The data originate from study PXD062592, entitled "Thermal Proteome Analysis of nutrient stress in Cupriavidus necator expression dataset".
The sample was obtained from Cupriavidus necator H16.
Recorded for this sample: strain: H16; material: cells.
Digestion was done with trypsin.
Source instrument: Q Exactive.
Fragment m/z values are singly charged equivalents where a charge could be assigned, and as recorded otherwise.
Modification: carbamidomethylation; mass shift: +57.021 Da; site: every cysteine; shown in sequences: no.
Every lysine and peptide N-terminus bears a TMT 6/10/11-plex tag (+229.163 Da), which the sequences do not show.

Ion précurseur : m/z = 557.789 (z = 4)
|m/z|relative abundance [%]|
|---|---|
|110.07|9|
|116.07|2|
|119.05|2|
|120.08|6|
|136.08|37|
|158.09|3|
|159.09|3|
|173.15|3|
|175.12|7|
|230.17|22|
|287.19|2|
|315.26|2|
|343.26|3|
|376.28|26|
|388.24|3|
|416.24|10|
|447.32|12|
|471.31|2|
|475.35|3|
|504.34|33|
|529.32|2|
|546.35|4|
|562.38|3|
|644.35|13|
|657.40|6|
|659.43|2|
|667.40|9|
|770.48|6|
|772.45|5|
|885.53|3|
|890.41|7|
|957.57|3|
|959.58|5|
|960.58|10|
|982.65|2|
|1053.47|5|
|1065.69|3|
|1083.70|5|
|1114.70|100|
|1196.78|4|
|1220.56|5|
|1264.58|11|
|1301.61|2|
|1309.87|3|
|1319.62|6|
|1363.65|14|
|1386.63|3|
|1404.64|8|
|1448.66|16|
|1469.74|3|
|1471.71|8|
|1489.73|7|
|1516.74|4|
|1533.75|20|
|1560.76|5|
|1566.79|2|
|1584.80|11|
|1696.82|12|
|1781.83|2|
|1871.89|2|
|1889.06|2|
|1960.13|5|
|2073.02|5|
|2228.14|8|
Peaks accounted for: none made
First choice: no reliable match
Neutral mass: 2227.127 Da